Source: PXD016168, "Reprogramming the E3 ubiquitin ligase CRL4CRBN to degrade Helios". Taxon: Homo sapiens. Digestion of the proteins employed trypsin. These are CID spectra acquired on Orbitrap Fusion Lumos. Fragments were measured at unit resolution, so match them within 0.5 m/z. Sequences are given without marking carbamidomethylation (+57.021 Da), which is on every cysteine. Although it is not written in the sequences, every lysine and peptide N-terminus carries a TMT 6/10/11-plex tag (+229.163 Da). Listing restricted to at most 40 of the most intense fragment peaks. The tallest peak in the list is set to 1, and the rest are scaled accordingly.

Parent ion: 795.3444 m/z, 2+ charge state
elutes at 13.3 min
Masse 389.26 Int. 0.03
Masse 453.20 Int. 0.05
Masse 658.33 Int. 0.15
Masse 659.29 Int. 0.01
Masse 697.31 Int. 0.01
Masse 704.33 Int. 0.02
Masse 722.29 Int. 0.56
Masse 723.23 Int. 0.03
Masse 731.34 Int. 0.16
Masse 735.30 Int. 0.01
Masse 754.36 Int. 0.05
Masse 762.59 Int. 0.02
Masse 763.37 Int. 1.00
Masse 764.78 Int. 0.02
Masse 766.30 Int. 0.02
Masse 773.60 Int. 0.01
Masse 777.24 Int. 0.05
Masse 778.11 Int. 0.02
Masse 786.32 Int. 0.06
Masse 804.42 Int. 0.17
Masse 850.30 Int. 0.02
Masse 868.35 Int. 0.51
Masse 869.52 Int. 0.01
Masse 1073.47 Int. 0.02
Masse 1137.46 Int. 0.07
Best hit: TTSSM[Oxidation]DPGDM[Oxidation]MR
Reliability: less likely
Close rivals: TTSSM[Oxidation]DPGDMM[Oxidation]R [less likely]
Precursor neutral mass: 1588.674 Da
Annotated peaks under the best match: {"y3": 453.20, "y6": 722.29, "b6": 868.35, "b9": 1137.46, "p-18(2+)": 786.32, "y6 13C": 723.23, "b6 13C": 869.52}